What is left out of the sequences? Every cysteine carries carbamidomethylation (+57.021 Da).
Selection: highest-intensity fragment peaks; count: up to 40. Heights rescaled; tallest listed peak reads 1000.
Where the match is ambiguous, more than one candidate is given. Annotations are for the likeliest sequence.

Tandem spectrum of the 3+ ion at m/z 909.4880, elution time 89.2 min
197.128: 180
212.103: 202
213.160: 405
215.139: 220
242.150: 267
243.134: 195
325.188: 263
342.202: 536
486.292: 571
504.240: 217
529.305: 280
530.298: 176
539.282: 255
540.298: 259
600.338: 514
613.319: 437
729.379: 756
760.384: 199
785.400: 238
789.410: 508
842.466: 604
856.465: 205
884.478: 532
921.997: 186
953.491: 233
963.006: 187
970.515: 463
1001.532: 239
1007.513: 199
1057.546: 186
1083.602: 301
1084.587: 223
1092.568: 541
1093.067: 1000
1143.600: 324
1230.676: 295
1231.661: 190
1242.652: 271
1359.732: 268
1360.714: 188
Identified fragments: 197.128 is int. VP, 212.103 is int. NP, 213.160 is b_2, 215.139 is int. IE-CO, 242.150 is int. LQ, 243.134 is int. IE, 325.188 is int. NPL, 342.202 is b_3, 486.292 is y_4, 600.338 is y_5, 613.319 is int. PSSLVE, 729.379 is y_6, 785.400 is b_8, 842.466 is y_7, 884.478 is b_9, 921.997 is y_16^2, 953.491 is y_8-NH3, 963.006 is y_17-NH3^2, 970.515 is y_8, 1057.546 is y_19^2, 1083.602 is y_9, 1093.067 is y_20^2, 1230.676 is y_10, 1359.732 is y_11
Call: VIEISAN[Deamidated]GVPSSLVEFLQIENPLEK
Assignment confidence: 95%
Also possible: none found
Modified residues: deamidation on N7 | Elemental formula: C123H200N28O41 | Calculated mass: 2725.4426 Da | Intensity explained: 68% | Bonds covered: 14 of 24 | From protein: Fumarylacetoacetase-like C-terminal domain-containing protein (PSYICH_LOCUS242, A0A9P0CI36) | Residues: 40-64 | Species: Psylliodes chrysocephalus | Order not shown by the fragments: V1-I2, I4-S5, N7-G8, P10-V14, P22-K25

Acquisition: The biological material was derived from Psylliodes chrysocephalus. Sample details: material: whole body, adult females (pool of 4). Digestion protease: trypsin. Mass spectrometer Q Exactive, fragmentation HCD.